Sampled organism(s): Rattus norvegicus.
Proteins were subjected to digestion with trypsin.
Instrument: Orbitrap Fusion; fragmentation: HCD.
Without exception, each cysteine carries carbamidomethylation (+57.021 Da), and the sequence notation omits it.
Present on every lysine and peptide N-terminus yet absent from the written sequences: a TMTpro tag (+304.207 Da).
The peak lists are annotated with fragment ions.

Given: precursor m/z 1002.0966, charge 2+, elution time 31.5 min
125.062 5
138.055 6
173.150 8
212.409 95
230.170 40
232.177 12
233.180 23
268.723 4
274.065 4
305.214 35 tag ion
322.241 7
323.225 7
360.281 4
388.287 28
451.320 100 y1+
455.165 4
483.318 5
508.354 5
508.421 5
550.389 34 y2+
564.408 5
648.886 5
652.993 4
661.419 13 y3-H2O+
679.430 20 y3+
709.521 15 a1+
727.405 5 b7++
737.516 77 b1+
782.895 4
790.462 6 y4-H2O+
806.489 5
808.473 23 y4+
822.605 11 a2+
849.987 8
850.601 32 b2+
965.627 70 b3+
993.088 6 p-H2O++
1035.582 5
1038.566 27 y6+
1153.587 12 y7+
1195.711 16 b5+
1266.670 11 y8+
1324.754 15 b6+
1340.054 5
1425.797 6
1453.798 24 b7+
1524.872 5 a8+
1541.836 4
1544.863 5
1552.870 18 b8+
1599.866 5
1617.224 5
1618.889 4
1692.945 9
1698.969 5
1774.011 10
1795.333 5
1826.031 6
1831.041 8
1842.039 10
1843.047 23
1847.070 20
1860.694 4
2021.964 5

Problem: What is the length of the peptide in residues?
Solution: Number of residues: 9.

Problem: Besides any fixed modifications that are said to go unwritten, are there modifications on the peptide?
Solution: None.

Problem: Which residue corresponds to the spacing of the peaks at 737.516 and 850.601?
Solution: Taking the difference yields 113.085, in agreement with leucine or isoleucine (L/I), residue mass 113.084.

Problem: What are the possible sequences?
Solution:
- KIDTEEEVK - almost certain, 99%

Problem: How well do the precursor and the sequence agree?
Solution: The theoretical m/z is 1002.0957, which gives an error of +0.9 ppm.